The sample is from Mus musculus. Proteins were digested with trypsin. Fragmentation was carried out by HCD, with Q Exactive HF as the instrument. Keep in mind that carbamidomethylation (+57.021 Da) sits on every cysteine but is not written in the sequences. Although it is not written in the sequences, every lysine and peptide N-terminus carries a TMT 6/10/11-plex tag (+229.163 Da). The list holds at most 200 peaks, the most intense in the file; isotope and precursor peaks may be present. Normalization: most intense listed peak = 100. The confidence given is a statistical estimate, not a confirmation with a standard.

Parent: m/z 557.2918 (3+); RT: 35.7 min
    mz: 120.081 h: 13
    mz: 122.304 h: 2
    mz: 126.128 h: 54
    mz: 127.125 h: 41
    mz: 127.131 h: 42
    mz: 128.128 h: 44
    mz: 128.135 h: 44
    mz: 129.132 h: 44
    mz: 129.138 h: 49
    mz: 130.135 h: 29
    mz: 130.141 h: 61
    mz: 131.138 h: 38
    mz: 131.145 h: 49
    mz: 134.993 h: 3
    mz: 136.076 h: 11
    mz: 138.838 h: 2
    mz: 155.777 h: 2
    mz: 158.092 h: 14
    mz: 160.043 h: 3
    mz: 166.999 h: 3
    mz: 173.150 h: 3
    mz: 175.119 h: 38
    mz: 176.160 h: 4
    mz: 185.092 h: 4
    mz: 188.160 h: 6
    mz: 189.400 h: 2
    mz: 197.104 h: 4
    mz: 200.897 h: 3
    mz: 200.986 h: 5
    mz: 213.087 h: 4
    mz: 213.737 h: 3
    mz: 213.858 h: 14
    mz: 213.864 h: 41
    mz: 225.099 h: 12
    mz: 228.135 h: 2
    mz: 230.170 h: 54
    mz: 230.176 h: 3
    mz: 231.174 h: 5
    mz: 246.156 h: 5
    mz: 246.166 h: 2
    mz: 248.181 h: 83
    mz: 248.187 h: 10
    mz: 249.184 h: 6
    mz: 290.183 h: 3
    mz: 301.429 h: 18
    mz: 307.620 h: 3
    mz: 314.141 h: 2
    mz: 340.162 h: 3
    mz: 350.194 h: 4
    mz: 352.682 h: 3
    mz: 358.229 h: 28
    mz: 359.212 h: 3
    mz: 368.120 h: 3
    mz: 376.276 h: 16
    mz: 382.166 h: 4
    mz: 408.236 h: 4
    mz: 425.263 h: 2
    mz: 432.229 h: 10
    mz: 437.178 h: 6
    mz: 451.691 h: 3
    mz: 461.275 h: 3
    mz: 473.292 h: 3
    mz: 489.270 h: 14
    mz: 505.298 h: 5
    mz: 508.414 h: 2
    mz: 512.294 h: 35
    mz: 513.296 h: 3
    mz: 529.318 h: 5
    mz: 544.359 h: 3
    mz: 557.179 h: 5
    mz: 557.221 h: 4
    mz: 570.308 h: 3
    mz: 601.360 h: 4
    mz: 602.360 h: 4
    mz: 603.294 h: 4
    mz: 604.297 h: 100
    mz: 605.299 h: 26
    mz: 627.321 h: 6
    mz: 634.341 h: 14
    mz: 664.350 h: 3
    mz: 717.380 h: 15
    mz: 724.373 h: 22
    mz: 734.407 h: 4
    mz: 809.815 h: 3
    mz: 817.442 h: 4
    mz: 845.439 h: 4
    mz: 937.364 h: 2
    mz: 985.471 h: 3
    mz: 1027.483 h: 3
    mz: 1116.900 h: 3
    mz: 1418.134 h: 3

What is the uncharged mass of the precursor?
1668.854 Da, obtained as 3 × (m/z − 1.00728).

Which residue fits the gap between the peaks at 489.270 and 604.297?
Between the peaks lies a gap of 115.027, matching aspartate (D), for which the residue mass is 115.027.

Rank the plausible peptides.
QMDLQTPDSHLR
Conf.: 99%

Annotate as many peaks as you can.
- 126.128: tag reporter
- 127.125: tag reporter
- 127.131: tag reporter
- 128.128: tag reporter
- 128.135: tag reporter
- 129.132: tag reporter
- 129.138: tag reporter
- 130.135: tag reporter
- 130.141: tag reporter
- 131.138: tag reporter
- 131.145: tag reporter
- 158.092: y1-NH3
- 175.119: y1
- 230.170: whole tag
- 231.174: whole tag iso1
- 358.229: b1
- 408.236: y3-NH3
- 425.263: y3
- 437.178: PDSH internal
- 461.275: a2
- 489.270: b2
- 512.294: y4
- 513.296: y4 iso1
- 604.297: b3
- 605.299: b3 iso1
- 627.321: y5
- 717.380: b4
- 724.373: y6
- 817.442: a5
- 845.439: b5

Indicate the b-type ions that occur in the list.
b1, b2, b3, b4 and b5.